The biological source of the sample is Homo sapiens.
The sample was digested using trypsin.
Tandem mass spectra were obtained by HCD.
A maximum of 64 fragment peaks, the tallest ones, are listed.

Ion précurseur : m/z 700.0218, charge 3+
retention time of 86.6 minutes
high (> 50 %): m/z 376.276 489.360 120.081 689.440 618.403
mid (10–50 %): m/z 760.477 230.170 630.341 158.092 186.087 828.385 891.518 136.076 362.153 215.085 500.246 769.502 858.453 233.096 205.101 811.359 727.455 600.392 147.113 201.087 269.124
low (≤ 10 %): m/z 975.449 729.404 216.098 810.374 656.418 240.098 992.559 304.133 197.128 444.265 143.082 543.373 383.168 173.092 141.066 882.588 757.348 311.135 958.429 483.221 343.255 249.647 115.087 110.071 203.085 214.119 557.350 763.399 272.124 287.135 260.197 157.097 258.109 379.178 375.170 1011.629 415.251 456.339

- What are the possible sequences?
  NATNVEQAFMTMAAEIK[+229.1629]
How sure: almost certain, 99%
Not ruled out: none

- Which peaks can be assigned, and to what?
  115.087 = int(AA-CO); 120.081 = immonium F; 143.082 = int(AA); 158.092 = a2; 173.092 = int(AT); 186.087 = b2; 201.087 = int(AE); 203.085 = int(MA); 205.101 = int(MT-CO); 214.119 = int(NV); 215.085 = int(MT-H2O); 216.098 = int(TN); 230.170 = whole tag; 233.096 = int(MT); 240.098 = int(EQ-H2O); 258.109 = int(EQ); 269.124 = b3-H2O; 272.124 = int(AAE); 287.135 = b3; 304.133 = int(TMA); 375.170 = int(TMAA); 376.276 = y1; 383.168 = b4-H2O; 483.221 = b5-NH3; 489.360 = y2; 500.246 = b5; 600.392 = y3-H2O; 618.403 = y3; 689.440 = y4; 757.348 = b7; 760.477 = y5; 810.374 = b8-H2O; 811.359 = b8-NH3; 828.385 = b8; 891.518 = y6; 958.429 = b9-NH3; 975.449 = b9; 992.559 = y7